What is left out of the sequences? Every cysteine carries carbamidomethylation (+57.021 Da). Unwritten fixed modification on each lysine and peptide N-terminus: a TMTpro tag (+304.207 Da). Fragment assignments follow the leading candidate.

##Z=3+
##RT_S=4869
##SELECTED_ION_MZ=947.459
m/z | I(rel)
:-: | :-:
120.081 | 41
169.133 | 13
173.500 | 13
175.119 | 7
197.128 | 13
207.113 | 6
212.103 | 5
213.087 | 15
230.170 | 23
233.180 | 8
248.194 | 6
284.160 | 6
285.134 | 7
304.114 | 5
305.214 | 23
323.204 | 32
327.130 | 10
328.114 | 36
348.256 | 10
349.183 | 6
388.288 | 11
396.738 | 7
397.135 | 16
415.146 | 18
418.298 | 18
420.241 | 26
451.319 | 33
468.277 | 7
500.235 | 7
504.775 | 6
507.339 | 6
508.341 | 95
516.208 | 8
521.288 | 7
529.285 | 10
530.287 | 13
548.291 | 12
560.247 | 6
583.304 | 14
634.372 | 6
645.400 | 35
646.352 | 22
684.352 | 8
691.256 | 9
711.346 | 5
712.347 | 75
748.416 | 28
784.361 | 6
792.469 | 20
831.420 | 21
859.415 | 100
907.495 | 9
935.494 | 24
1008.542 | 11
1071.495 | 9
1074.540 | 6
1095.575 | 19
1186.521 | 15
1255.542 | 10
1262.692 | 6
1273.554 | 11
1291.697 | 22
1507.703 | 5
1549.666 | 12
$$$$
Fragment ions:
m/z 451.319: y1
m/z 508.341: y2
m/z 645.400: y3
m/z 323.204: y3^2
m/z 792.469: y4
m/z 396.738: y4^2
m/z 907.495: y5
m/z 1008.542: y6
m/z 504.775: y6^2
m/z 1095.575: y7
m/z 548.291: y7^2
m/z 1291.697: y9
m/z 646.352: y9^2
m/z 420.241: b1
m/z 583.304: b2
m/z 712.347: b3
m/z 859.415: b4
m/z 1071.495: b6
m/z 1186.521: b7
m/z 1273.554: b8
m/z 1549.666: b10
m/z 1255.542: b8-H2O
m/z 684.352: a3
m/z 831.420: a4
m/z 169.133: int. PV-CO
m/z 197.128: int. PV
m/z 213.087: int. PD
m/z 284.160: int. PVS
m/z 285.134: int. FH
m/z 304.114: int. STD
m/z 328.114: int. PDD
m/z 415.146: int. PDDS
m/z 500.235: int. PVSTD
m/z 691.256: int. PDDSFE
m/z 120.081: immonium F
m/z 305.214: cleaved tag
Best candidate: DYEFPDDSFEPVSTDFHGK 99%
Modifications: only the fixed ones
Molecular formula: C117[13C]14H184N24[15N]4O42
Matched intensity: 74%
Backbone bonds with an ion: 15 of 18
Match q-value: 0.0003
Precursor neutral mass: 2839.355 Da
Residues the ladder does not order: P5-D6, F9-E10, P11-V12

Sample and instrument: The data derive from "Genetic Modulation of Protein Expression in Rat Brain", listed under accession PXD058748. The sample derives from Rattus norvegicus. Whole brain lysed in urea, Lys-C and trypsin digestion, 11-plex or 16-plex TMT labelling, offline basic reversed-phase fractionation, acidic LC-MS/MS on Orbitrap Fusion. Sample conditions: material: whole brain. Enzyme used for proteolysis: trypsin. Acquired on Orbitrap Fusion with HCD.